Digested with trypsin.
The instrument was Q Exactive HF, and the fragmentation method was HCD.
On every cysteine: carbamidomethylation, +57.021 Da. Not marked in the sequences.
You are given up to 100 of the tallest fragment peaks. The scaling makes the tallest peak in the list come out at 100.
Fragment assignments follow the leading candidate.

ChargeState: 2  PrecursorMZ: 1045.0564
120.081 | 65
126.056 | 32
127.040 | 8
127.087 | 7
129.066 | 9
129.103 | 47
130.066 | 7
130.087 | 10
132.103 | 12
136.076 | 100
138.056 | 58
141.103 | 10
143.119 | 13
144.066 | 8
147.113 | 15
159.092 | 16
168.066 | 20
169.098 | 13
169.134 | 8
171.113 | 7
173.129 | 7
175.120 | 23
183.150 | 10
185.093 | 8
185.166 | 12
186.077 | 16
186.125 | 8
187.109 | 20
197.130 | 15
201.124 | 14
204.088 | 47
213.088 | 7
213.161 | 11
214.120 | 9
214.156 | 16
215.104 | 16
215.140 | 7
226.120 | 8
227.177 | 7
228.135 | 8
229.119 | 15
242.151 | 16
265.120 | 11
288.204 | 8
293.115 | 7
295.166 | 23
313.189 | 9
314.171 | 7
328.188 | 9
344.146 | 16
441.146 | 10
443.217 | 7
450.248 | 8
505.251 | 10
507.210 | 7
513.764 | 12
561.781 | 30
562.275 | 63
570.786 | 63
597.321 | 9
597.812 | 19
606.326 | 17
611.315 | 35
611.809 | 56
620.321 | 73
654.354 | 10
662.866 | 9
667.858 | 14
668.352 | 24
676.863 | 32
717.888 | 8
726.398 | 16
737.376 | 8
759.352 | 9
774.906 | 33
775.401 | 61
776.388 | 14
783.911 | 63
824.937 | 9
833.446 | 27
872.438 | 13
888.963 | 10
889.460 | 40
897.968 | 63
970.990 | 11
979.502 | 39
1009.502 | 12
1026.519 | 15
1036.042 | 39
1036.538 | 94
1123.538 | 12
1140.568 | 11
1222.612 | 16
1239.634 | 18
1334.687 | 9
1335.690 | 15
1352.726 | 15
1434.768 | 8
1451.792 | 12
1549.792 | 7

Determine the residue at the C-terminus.
L/I (leucine or isoleucine).

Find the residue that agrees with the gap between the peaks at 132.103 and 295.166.
Gap 163.063: tyrosine (Y), residue mass 163.063.

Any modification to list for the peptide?
Negative.

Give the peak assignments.
132.103 → y1
295.166 → y2
737.376 → y6
888.963 → y14^2+
242.151 → b2
313.189 → b3
450.248 → b4
889.460 → b7
1026.519 → b8
513.764 → b8^2+
1140.568 → b9
570.786 → b9^2+
1239.634 → b10
620.321 → b10^2+
1352.726 → b11
676.863 → b11^2+
1451.792 → b12
726.398 → b12^2+
783.911 → b13^2+
833.446 → b14^2+
897.968 → b15^2+
979.502 → b16^2+
759.352 → b6-NH3
872.438 → b7-NH3
1009.502 → b8-NH3
505.251 → b8-NH3^2+
1123.538 → b9-NH3
561.781 → b9-H2O^2+
562.275 → b9-NH3^2+
1222.612 → b10-NH3
611.315 → b10-H2O^2+
611.809 → b10-NH3^2+
1335.690 → b11-NH3
667.858 → b11-H2O^2+
668.352 → b11-NH3^2+
1434.768 → b12-NH3
717.888 → b12-NH3^2+
1549.792 → b13-NH3
774.906 → b13-H2O^2+
775.401 → b13-NH3^2+
824.937 → b14-NH3^2+
970.990 → b16-NH3^2+
214.156 → a2
1036.042 → precursor-H2O^2+
1036.538 → precursor-NH3^2+
185.166 → int(VI-CO)
186.125 → int(NV-CO)
187.109 → int(VD-CO)
201.124 → int(VE-CO)
213.161 → int(VI)
214.120 → int(NV)
215.104 → int(VD)
229.119 → int(VE)
265.120 → int(EY-CO)
293.115 → int(EY)
314.171 → int(VDV)
328.188 → int(IVD)
344.146 → int(DVE)
443.217 → int(VDVE)
507.210 → int(DVEY)
136.076 → immonium Y

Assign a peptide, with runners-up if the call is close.
QLAHYYLHNVIVDVEYL
Assignment confidence: very high, 99%